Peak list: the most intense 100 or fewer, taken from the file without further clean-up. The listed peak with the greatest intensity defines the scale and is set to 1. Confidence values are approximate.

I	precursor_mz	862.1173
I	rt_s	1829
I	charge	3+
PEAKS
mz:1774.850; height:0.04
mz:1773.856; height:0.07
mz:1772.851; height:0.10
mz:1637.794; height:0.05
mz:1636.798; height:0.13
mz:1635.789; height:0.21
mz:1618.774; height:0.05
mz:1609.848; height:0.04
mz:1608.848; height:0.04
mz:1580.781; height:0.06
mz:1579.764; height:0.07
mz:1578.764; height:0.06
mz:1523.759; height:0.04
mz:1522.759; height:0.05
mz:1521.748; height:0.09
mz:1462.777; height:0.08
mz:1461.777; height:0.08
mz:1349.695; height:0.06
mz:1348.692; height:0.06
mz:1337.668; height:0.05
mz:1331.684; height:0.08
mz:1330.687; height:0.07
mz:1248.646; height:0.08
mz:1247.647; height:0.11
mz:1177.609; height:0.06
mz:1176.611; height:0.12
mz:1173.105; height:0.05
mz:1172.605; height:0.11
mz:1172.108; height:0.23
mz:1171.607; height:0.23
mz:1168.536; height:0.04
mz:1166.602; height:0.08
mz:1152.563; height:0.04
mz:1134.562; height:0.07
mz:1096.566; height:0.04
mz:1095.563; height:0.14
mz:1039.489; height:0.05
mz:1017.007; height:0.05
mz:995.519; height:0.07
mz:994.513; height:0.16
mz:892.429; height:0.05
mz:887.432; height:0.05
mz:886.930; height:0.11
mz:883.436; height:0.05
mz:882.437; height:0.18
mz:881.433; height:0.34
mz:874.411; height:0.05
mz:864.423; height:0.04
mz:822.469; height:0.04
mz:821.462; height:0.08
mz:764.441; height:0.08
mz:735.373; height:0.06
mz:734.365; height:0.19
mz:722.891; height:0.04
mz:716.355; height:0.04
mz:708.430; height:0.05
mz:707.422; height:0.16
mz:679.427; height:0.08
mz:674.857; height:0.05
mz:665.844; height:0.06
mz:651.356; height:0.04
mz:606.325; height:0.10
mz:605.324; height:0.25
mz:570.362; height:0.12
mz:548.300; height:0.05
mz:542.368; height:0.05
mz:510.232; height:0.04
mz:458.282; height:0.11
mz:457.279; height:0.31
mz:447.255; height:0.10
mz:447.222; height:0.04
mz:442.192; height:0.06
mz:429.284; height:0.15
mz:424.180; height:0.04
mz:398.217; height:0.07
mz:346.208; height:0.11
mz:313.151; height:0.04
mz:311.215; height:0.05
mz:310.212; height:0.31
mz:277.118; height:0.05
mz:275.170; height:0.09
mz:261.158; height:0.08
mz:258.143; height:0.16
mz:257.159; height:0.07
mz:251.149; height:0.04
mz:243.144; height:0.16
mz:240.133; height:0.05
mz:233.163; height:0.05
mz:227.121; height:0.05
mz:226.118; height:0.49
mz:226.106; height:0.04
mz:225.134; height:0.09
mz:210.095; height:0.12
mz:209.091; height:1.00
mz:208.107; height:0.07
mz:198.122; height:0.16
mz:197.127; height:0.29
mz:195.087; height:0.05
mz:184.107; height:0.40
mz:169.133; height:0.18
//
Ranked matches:
  NKPVIFIHGGPSGNATLFEGTTAQK - 99%
Mods: none | Chemical formula: C116H182N32O35 | Monoisotopic mass: 2583.3445 Da | Bonds covered: 17 of 24 | Source protein: Peptidase family S33 (Fjoh_0592, A5FMD7) | Taxon: Flavobacterium johnsoniae | Neutral mass: 2583.330 Da | Residues whose order the peaks leave open: N1-K2, P3-I5, F6-I7, P11-S12, G13-N14, Q24-K25
Fragment matches: 225.13 is b2-H2O | 226.12 is b2-NH3 | 227.12 is b2-NH3 iso1 | 243.14 is b2 | 257.16 is y2-H2O | 258.14 is y2-NH3 | 275.17 is y2 | 310.21 is internal PVI | 311.22 is internal PVI iso1 | 346.21 is y3 | 398.22 is internal FIH | 447.22 is internal LFEG | 447.26 is y4 | 457.28 is internal PVIF | 458.28 is internal PVIF iso1 | 548.30 is y5 | 570.36 is internal PVIFI | 605.32 is y6 | 606.33 is y6 iso1 | 707.42 is internal PVIFIH | 708.43 is internal PVIFIH iso1 | 716.36 is y7-H2O | 734.37 is y7 | 735.37 is y7 iso1 | 881.43 is y8 | 882.44 is y8 iso1 | 883.44 is y8 iso2 | 886.93 is y18²⁺ | 887.43 is y18²⁺ iso1 | 994.51 is y9 | 995.52 is y9 iso1 | 1017.01 is y20²⁺ | 1095.56 is y10 | 1096.57 is y10 iso1 | 1166.60 is y11 | 1171.61 is y23²⁺ | 1172.11 is y23²⁺ iso1 | 1172.61 is y23²⁺ iso2 | 1173.11 is y23²⁺ iso3 | 1337.67 is y13 | 1521.75 is y15 | 1522.76 is y15 iso1 | 1523.76 is y15 iso2 | 1578.76 is y16 | 1579.76 is y16 iso1 | 1580.78 is y16 iso2 | 1618.77 is y17-NH3 | 1635.79 is y17 | 1636.80 is y17 iso1 | 1637.79 is y17 iso2 | 1772.85 is y18 | 1773.86 is y18 iso1 | 1774.85 is y18 iso2

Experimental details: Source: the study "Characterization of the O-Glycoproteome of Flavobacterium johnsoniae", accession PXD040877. Sampled organism(s): Flavobacterium johnsoniae UW101. Recorded for this sample: strain: UW101; material: soluble fraction; extract: SDS-PAGE gel bands, trypsin digest. Proteins were proteolysed with trypsin. Acquisition was done on Orbitrap Fusion Lumos.